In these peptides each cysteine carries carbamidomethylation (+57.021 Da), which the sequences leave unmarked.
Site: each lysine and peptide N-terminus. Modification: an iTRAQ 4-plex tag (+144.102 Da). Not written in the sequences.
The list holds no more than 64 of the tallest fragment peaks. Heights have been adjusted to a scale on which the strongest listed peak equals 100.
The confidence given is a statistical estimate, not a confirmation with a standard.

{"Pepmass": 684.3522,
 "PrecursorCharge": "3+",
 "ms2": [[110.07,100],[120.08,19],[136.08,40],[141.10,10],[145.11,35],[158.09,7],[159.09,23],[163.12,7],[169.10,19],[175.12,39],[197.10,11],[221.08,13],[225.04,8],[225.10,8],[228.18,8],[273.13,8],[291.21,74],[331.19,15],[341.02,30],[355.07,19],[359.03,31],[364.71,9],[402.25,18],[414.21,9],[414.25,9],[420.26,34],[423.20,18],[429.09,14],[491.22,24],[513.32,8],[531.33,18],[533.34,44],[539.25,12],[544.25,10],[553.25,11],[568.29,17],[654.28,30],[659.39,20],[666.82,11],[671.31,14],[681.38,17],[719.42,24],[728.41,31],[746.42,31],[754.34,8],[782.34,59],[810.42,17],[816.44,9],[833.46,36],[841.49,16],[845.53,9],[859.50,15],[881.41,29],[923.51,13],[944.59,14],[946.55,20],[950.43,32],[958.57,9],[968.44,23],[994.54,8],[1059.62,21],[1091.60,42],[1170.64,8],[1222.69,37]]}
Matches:
* WCYQVSHLNWLEK (near certain)
Modifications: only the fixed ones; Calculated monoisotopic mass: 2050.0338 Da; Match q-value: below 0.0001; From protein: Regulator of microtubule dynamics protein 3 (Rmdn3, Q3UJU9); Position in protein: 373-385; Protein's organism: Mus musculus; Residues whose order the peaks leave open: none
Fragment matches: 110.07 (imm. H); 136.08 (imm. Y); 145.11 (intact tag); 159.09 (imm. W); 197.10 (internal-SH-CO); 225.10 (internal-SH); 291.21 (y1); 331.19 (b1); 402.25 (y2-H2O); 414.21 (internal-LNW); 420.26 (y2); 491.22 (b2); 533.34 (y3); 544.25 (b7-H2O++); 553.25 (b7++); 654.28 (b3); 666.82 (b9++); 719.42 (y4); 754.34 (a4); 782.34 (b4); 816.44 (y5-NH3); 833.46 (y5); 881.41 (b5); 946.55 (y6); 950.43 (b6-H2O); 968.44 (b6); 1170.64 (y8)

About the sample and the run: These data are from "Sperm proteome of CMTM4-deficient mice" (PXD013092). The sample analysed here came from Mus musculus. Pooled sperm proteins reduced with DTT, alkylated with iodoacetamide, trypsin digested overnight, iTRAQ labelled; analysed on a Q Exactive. The sample: material: sperm; itraq mix: Cmtm4 knockout and wild type. Digestion was done with trypsin. Tandem mass spectra were obtained on Q Exactive.